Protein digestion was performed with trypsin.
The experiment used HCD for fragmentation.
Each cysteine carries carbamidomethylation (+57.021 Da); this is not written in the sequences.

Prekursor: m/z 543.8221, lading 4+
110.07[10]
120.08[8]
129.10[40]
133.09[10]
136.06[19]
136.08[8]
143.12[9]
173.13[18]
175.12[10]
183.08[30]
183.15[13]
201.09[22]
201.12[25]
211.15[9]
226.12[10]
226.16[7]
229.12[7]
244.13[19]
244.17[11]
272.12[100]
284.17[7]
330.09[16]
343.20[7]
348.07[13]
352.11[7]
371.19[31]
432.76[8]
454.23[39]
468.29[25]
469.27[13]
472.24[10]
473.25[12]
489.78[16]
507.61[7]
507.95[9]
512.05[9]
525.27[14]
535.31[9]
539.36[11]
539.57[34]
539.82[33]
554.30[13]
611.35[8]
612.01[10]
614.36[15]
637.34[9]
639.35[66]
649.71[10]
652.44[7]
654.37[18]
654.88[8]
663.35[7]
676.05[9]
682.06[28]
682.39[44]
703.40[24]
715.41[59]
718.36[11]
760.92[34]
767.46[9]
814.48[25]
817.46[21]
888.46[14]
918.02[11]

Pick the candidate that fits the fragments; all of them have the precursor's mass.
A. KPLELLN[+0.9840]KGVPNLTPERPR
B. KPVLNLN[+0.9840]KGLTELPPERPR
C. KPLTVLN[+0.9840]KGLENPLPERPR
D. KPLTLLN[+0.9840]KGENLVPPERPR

Answer: C
Match counts for b and y ions: 7 for A, 7 for B, 19 for C and 7 for D.

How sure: almost certain, 99%
Ions assigned:
mz,ion
175.12,y_1+
654.37,y_5+
432.76,y_7++
489.78,y_8++
554.30,y_9++
639.35,y_11++
760.92,y_13++
507.61,y_13+++
817.46,y_14++
612.01,y_16+++
649.71,y_17+++
682.06,y_18+++
226.16,b_2+
539.36,b_5+
652.44,b_6+
767.46,b_7+
654.88,b_12++
703.40,b_13++
469.27,b_13+++
637.34,y_5-NH3+
539.57,precursor-NH3++++
454.23,internal LENP
507.95,y_13+++ M+1
539.82,precursor-NH3++++ M+1
682.39,y_18+++ M+1